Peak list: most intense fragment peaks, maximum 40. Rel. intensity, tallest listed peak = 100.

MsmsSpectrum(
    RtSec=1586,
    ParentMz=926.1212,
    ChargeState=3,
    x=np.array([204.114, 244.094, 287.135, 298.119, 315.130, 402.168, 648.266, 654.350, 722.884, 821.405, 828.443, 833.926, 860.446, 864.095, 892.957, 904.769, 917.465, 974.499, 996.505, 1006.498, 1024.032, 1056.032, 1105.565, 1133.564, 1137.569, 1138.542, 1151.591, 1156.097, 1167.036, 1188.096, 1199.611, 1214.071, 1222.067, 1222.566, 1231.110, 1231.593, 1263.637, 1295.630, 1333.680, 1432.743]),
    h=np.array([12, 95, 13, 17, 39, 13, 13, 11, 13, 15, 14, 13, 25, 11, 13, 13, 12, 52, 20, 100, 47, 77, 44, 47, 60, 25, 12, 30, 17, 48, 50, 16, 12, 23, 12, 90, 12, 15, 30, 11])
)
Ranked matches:
1. DAGASTYVYEFQHRPSFSSVM[+15.9949]RPK | 90%
Theoretical neutral mass: 2775.3075 Da; Matched intensity: 78%; Cleavages seen: 11 of 23; Protein match: Carboxylic ester hydrolase (LOC100050685, A0A9L0SFT5); Location: 425-448; Organism: Equus caballus; Measured neutral mass: 2775.342 Da; Order taken from the database: D1-A2, Y9-E10, F11-Q12, P15-K24
Peak labels: 1151.59 -> y(10), 654.35 -> y(11)²⁺, 722.88 -> y(12)²⁺, 860.45 -> y(14)²⁺, 1006.50 -> y(16)²⁺, 1056.03 -> y(17)²⁺, 1137.57 -> y(18)²⁺, 1188.10 -> y(19)²⁺, 1231.59 -> y(20)²⁺, 1295.63 -> y(22)²⁺, 864.10 -> y(22)³⁺, 244.09 -> b(3), 315.13 -> b(4), 402.17 -> b(5), 1133.56 -> y(10)-H2O, 828.44 -> y(14)-CH4SO²⁺, 974.50 -> y(16)-CH4SO²⁺, 1024.03 -> y(17)-CH4SO²⁺, 1105.57 -> y(18)-CH4SO²⁺, 1156.10 -> y(19)-CH4SO²⁺, 1199.61 -> y(20)-CH4SO²⁺, 1263.64 -> y(22)-CH4SO²⁺, 648.27 -> b(7)-H2O, 287.14 -> a(4)

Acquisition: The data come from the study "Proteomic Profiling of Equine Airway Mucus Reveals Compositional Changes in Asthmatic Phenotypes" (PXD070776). The biological source of the sample is Equus caballus. Recorded for this sample: material: airway mucus from bronchoalveolar lavage fluid; extract: Alcian Blue precipitated mucus pellet, FASP tryptic digest. The proteins underwent trypsin digestion. Acquired on Q Exactive HF with HCD.